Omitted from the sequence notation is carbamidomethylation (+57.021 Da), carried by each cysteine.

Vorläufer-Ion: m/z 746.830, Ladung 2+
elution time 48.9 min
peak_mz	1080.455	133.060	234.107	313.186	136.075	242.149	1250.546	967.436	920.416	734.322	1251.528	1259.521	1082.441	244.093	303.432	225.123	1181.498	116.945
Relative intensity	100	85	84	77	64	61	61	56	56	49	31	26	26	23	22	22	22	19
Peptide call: VDHGTTIENYETN, 0.90
Modified residues: none
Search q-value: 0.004
Protein: Serine-protein kinase RsbW (rsbW, A0ABN3ZH76)
Location: 148-160
Residues the ladder does not order: V1-N9, Y10-E11
Ions assigned: y1 (133.060), y2 (234.107), b9 (967.436), immonium Y (136.075)

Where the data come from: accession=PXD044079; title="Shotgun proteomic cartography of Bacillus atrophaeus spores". The sample derives from Bacillus atrophaeus ATCC 9372. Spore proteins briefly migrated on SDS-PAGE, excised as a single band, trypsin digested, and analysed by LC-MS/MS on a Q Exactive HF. Sample details: strain: ATCC 9372; material: spores; extract: SDS-PAGE single band, trypsin digest. The protein sample was treated with trypsin for digestion. Analysis was carried out on Q Exactive HF.